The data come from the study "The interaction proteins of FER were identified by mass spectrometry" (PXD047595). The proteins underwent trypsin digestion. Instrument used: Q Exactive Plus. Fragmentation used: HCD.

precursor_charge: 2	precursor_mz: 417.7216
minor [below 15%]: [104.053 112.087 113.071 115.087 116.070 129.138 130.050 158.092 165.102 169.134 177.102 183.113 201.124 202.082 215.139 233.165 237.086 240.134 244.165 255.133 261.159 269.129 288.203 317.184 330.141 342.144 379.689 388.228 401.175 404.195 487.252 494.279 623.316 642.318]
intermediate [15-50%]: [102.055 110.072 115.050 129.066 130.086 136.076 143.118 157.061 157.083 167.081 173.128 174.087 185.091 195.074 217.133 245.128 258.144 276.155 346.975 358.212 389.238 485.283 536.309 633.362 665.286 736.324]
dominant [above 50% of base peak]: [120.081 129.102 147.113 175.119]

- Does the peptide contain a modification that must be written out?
  No, nothing to report.

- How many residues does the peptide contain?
  7 amino acid residues.

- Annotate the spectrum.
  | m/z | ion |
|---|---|
| 102.055 | E immonium |
| 120.081 | F immonium |
| 129.102 | y1-H2O |
| 130.086 | y1-NH3 |
| 147.113 | y1 |
| 174.087 | a2 |
| 202.082 | b2 |
| 258.144 | y2-H2O |
| 276.155 | y2 |
| 317.184 | y5 2+ |
| 358.212 | internal-PFL |
| 389.238 | y3 |
| 487.252 | internal-PFLE |
| 536.309 | y4 |
| 633.362 | y5 |

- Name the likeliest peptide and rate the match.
  NSPFLEK
Confidence: 0.98

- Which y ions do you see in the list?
  y1, y2, y3, y4 and y5.

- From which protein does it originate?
  Heat shock protein 90-2 (HSP90-2, P55737), residues 475 to 481; it is shared, with other genes numbering 9.

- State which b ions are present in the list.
  b2.